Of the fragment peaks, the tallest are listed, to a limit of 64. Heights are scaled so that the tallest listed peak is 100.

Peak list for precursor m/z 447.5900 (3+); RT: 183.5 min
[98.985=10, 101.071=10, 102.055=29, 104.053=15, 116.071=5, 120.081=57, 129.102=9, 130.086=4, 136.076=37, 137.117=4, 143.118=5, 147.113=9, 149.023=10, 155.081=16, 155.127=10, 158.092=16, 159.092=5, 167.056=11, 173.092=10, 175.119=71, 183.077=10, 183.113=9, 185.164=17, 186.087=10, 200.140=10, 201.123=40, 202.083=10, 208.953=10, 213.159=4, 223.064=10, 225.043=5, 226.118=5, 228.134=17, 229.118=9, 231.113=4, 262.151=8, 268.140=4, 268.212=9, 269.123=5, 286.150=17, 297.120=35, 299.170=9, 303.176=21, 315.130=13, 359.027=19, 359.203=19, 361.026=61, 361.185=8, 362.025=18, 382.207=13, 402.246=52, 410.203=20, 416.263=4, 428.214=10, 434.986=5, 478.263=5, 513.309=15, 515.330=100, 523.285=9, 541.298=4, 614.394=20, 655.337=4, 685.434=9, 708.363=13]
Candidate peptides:
1) EANLLNAVIVQR selected as M+1, probability 50%
2) EANLLN[Deamidated]AVIVQR, probability 40%
Source protein: NSFL1 cofactor p47 (NSFL1C, Q9UNZ2)
Location: 357-368
Annotation, assuming the first: 101.071: imm(Q), 102.055: a1, 158.092: y1-NH3, 173.092: a2, 175.119: y1, 183.077: b2-H2O, 185.164: VI-CO internal, 186.087: AN internal, 200.140: NL-CO internal, 213.159: VI internal, 228.134: NL internal, 286.150: y2-NH3, 297.120: b3-H2O, 299.170: ANL internal, 303.176: y2, 315.130: b3, 402.246: y3, 410.203: b4-H2O, 428.214: b4, 515.330: y4, 523.285: b5-H2O, 541.298: b5, 614.394: y5, 655.337: b6, 685.434: y6, 708.363: b7-H2O

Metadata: Taxon: Homo sapiens. The sample: material: eutopic endometrial stromal cells; clinical group: control (no endometriosis); method: SILAC spike-in standard, Q Exactive LC-MS/MS. Proteolysis was carried out with trypsin. Fragment ions were generated by HCD.